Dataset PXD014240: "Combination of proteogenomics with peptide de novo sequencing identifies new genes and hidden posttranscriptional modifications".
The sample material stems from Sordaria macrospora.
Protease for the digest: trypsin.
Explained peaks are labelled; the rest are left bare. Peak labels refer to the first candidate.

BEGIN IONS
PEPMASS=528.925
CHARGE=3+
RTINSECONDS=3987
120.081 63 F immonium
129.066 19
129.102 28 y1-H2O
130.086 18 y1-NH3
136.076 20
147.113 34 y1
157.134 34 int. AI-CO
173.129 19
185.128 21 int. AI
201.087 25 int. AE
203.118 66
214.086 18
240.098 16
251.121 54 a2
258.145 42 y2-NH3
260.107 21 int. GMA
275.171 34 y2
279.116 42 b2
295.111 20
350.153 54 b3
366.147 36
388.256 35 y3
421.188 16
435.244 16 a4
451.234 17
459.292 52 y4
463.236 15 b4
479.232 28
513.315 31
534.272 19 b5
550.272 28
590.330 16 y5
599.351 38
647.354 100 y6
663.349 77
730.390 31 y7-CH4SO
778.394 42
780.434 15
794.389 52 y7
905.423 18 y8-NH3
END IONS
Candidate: FMAIAEQM[Oxidation]GMALQK
Conf.: likely
Also possible: FMAIAEQMGM[Oxidation]ALQK, unlikely
The fragments leave the site open.
From protein: 5-oxoprolinase (SMACR_03136, A0A8S8ZXX1); Observed mass: 1583.753 Da